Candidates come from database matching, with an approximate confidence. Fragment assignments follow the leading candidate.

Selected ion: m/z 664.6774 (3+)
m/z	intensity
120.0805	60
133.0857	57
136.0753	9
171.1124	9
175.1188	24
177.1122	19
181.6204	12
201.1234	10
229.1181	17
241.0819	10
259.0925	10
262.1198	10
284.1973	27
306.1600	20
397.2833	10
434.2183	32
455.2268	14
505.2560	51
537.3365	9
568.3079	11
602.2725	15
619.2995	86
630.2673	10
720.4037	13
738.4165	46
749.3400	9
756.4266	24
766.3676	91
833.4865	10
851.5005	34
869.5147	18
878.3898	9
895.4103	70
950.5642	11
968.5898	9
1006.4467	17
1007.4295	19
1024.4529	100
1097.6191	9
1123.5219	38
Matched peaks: y8 1024.4529 | y6 766.3676 | y5 619.2995 | y7 895.4103 | immonium F 120.0805 | y4 505.2560 | b9-H2O 738.4165 | y9 1123.5219 | b10-H2O 851.5005 | y3 434.2183 | b3 284.1973 | y1 175.1188 | b9 756.4266 | y2 306.1600 | y8-NH3 1007.4295 | b10 869.5147 | internal-VE 229.1181 | y8-H2O 1006.4467 | y5-NH3 602.2725 | b11-H2O 950.5642 | internal-SI 201.1234 | internal-EE-H2O 241.0819 | internal-EE 259.0925 | internal-FN 262.1198 | b4 397.2833 | b12 1097.6191 | b6-H2O 537.3365 | b2 171.1124 | y6-NH3 749.3400 | y7-NH3 878.3898
Proposed sequence: LGILGTGGSIVEEFNAQMR
Chance of being right: 99%
Close rivals: nothing close
Calculated monoisotopic mass: 1991.0146 Da; Matched intensity: 85%; Bonds covered: 13 of 18; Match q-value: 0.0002; Order not shown by the fragments: L1-G2, G5-S9

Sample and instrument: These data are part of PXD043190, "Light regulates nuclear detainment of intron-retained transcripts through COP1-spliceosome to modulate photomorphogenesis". Sample from Arabidopsis thaliana. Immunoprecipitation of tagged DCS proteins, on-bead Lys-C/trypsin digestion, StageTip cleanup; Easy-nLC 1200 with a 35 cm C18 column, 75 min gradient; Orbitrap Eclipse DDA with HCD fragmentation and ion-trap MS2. Experimental condition: genotype: DCS3 overexpression (HA tag); treatment: immunoprecipitation bait DCS3 (HA tag). Protease used: trypsin. These are HCD spectra.